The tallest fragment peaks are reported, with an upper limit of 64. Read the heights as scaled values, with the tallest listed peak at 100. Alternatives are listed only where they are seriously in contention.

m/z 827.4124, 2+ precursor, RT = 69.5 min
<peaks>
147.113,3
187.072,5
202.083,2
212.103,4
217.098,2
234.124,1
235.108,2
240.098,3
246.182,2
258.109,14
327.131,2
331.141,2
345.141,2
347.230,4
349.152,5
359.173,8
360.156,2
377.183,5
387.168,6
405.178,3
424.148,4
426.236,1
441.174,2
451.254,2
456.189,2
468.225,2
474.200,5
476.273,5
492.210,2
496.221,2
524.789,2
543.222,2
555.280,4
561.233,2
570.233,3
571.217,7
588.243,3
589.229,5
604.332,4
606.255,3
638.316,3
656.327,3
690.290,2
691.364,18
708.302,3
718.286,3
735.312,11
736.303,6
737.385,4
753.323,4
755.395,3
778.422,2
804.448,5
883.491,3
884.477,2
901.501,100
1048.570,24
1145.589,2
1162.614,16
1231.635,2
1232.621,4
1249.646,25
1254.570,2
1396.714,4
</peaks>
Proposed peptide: EGAFSNFPISQETVK 99%
Molecular formula: C74H112N18O25; Calculated mass: 1652.8046 Da; Error: +3.4 ppm; Explained intensity: 85%; Backbone bonds with an ion: 13 of 14; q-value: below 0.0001
Peak assignments: y1 (147.113); b2 (187.072); internal SN (202.083); internal FS-H2O (217.098); internal FS (235.108); b3-H2O (240.098); y2 (246.182); b3 (258.109); internal SQE-H2O (327.131); internal FSN-H2O (331.141); internal SQE (345.141); y3 (347.230); internal FSN (349.152); internal NFP (359.173); a4 (377.183); b4-H2O (387.168); b4 (405.178); internal PISQ (426.236); y8++ (451.254); b5-H2O (474.200); y4 (476.273); b5 (492.210); internal FSNF (496.221); y9++ (524.789); internal PISQE (555.280); b6-H2O (588.243); b6-NH3 (589.229); y5 (604.332); b6 (606.255); internal PISQET (656.327); y6 (691.364); b7-H2O (735.312); b7 (753.323); y7 (804.448); y8-H2O (883.491); y8-NH3 (884.477); y8 (901.501); y9 (1048.570); y10-NH3 (1145.589); y10 (1162.614); y11-H2O (1231.635); y11-NH3 (1232.621); y11 (1249.646); y12 (1396.714)

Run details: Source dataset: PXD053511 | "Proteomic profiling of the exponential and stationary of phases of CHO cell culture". Sample source (organism): Cricetulus griseus. Conditions of this sample: strain: CHO-K1GS (non-antibody producing); material: cell pellet; medium: CD FortiCHO with 4 mM L-glutamine; treatment: cycloheximide before harvest; dose: 100 µg/ml for 5 min; time: 96 h (exponential phase). The protein sample was treated with trypsin for digestion. Acquired on Orbitrap Eclipse with HCD.